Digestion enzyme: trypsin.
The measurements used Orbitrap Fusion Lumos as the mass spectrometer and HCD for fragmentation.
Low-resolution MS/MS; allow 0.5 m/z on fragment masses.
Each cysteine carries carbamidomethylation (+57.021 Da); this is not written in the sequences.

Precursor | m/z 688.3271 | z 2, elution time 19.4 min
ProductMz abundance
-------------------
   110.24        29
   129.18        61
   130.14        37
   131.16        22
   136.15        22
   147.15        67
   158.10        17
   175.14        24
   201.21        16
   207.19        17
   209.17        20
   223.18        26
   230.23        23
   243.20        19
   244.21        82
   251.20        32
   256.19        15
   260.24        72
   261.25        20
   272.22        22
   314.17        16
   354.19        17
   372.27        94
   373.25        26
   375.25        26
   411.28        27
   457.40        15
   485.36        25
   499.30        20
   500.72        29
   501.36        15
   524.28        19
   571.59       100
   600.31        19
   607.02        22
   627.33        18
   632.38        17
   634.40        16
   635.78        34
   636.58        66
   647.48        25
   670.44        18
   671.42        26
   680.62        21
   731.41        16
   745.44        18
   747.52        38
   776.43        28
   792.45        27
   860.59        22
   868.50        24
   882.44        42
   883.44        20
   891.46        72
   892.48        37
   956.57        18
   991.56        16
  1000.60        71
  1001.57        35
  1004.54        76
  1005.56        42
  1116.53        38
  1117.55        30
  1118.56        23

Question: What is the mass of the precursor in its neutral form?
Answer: The value is 1374.640 Da, the product of (m/z − 1.00728) and 2.

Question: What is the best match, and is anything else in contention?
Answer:
1. YAHLDEGSQDIK: 0.99

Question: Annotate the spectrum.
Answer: 147.15 [y1], 260.24 [y2], 375.25 [y3], 647.48 [y6], 776.43 [y7], 891.46 [y8], 1004.54 [y9], 571.59 [y10++], 607.02 [y11++], 372.27 [b3], 600.31 [b5], 1116.53 [b10], 129.18 [y1-H2O], 243.20 [y2-NH3], 354.19 [b3-H2O], 207.19 [a2], 457.40 [a4], 485.36 [b4 or y4-H2O], 110.24 [immonium H], 373.25 [b3 iso1], 892.48 [y8 iso1], 1005.56 [y9 iso1], 1117.55 [b10 iso1]

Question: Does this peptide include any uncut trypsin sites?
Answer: No missed sites.

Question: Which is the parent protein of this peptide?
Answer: Fascin (A0A913XDN7), residues 140 to 151.

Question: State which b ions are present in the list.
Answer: b3, b5 and b10.